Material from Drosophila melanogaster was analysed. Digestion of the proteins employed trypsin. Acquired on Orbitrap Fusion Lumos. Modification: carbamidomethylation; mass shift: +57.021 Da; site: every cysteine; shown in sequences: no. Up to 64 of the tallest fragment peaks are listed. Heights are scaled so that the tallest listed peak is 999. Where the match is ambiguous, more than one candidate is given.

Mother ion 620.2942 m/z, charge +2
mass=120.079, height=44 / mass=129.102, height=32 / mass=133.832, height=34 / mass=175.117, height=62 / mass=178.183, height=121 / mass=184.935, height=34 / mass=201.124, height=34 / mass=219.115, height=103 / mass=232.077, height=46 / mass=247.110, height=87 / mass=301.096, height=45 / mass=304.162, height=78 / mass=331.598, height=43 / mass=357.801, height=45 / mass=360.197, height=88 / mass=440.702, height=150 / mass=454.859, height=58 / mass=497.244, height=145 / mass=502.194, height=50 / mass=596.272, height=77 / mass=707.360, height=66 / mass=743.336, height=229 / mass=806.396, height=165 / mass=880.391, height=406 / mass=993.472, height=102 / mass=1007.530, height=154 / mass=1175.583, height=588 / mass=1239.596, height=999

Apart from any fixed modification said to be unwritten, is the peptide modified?
Yes, it has oxidation on M1.

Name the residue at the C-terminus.
R (arginine).

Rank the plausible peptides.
{"M(ox)VIHFYEER": "near certain"}

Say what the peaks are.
{"y1": 175.12, "y2": 304.16, "y4": 596.27, "y5": 743.34, "y6": 880.39, "y6++": 440.70, "y7": 993.47, "b2": 247.11, "b3": 360.20, "b4": 497.24, "a2": 219.12, "imm F": 120.08}